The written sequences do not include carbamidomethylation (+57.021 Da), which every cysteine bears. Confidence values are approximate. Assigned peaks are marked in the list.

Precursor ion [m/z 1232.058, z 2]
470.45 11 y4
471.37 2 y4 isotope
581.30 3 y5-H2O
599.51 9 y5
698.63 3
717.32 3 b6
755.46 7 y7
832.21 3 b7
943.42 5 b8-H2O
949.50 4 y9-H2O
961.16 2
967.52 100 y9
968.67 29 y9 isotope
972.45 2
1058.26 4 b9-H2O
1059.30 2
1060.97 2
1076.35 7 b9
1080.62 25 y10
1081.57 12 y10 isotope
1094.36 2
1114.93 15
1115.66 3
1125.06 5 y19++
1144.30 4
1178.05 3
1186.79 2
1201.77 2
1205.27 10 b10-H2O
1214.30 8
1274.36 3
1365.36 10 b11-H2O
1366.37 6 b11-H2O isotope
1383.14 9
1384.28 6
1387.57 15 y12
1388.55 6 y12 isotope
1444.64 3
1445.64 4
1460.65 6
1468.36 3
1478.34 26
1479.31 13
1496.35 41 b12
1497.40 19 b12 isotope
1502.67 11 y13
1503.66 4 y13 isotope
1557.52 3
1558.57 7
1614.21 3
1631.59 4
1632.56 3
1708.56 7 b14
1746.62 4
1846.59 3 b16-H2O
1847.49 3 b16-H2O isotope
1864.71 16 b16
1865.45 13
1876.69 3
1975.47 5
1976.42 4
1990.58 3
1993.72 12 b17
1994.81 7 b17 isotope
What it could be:
#1 TIEEDEDEDFCLPDGVEPLLK: 0.99
Mods: only the fixed ones
Molecular formula: C106H163N23O42S
Theoretical neutral mass: 2462.1047 Da
Intensity explained: 70%
Bond coverage: 10 of 20
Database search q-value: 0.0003
Precursor neutral mass: 2462.101 Da

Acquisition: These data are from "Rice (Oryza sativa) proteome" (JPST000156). The specimen is from Oryza sativa. The digestion used trypsin. Spectra from LTQ Orbitrap. MS2 resolution: low (0.5 m/z tolerance).